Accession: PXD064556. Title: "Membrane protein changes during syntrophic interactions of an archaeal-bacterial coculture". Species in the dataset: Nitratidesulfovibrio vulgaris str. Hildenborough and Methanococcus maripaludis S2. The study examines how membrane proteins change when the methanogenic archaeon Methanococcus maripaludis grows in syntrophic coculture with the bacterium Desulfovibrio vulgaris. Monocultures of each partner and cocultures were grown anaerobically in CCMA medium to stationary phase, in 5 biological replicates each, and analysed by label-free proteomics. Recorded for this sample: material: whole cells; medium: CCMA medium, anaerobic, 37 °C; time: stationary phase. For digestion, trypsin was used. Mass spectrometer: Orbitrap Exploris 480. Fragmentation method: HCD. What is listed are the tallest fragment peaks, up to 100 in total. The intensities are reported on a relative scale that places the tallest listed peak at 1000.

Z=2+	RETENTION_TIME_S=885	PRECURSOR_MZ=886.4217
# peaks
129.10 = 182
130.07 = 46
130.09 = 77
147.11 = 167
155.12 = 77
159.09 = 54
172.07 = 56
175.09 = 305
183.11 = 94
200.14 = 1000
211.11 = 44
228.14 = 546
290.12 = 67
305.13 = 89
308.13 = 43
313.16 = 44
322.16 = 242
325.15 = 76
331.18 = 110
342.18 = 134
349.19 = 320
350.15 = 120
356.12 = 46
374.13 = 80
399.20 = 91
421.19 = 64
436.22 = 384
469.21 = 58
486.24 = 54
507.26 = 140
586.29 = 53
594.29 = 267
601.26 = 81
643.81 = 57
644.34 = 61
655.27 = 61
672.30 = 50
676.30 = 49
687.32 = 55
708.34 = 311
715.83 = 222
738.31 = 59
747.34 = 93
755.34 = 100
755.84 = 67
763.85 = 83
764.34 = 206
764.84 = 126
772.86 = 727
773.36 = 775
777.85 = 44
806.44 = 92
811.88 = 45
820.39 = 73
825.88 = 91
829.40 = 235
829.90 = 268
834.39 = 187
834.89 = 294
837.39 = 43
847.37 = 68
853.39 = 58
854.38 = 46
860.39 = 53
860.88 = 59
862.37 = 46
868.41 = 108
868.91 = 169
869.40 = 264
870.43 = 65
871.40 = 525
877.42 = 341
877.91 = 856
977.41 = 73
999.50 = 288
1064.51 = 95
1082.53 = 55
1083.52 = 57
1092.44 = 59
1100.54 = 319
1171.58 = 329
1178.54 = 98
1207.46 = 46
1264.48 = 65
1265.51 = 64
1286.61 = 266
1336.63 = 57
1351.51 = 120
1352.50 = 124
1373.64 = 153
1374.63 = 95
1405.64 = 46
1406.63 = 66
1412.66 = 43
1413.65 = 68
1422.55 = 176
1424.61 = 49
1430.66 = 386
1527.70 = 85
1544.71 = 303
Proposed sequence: NLNGSDATKYNSASW[+15.9949]K [90%]
Modified residues: oxidation on W15; Molecular formula: C75H114N22O28; Calculated mass: 1770.8173 Da; Error: +6.5 ppm; Matched intensity: 74%; Cleavages seen: 15 of 15; Organism: Nitratidesulfovibrio vulgaris; Neutral mass: 1770.829 Da; Order taken from the database: none
Assignments:
* 129.10 = y1-H2O
* 130.09 = y1-NH3
* 147.11 = y1
* 159.09 = Imm-W
* 172.07 = int NG
* 200.14 = a2
* 211.11 = b2-NH3
* 228.14 = b2
* 290.12 = int SW[+15.9949]
* 325.15 = b3-NH3
* 331.18 = y2-H2O
* 342.18 = b3
* 349.19 = y2
* 374.13 = int NGSD
* 399.20 = b4
* 436.22 = y3
* 469.21 = b5-NH3
* 486.24 = b5
* 507.26 = y4
* 586.29 = y10^2
* 594.29 = y5
* 601.26 = b6
* 643.81 = y11^2
* 655.27 = b7-NH3
* 672.30 = b7
* 687.32 = y12^2
* 708.34 = y6
* 715.83 = y13^2
* 755.34 = b8-H2O
* 763.85 = y14-H2O^2
* 764.34 = y14-NH3^2
* 772.86 = y14^2
* 773.36 = b8
* 820.39 = y15-H2O^2
* 829.40 = y15^2
* 829.90 = y15^2 iso1
* 853.39 = y7-H2O
* 854.38 = y7-NH3
* 871.40 = y7
* 877.42 = p-H2O^2
* 877.91 = p-NH3^2
* 999.50 = y8
* 1064.51 = b10
* 1082.53 = y9-H2O
* 1083.52 = y9-NH3
* 1100.54 = y9
* 1171.58 = y10
* 1178.54 = b11
* 1286.61 = y11
* 1336.63 = b13
* 1373.64 = y12
* 1405.64 = b14-H2O
* 1406.63 = b14-NH3
* 1412.66 = y13-H2O
* 1413.65 = y13-NH3
* 1430.66 = y13
* 1544.71 = y14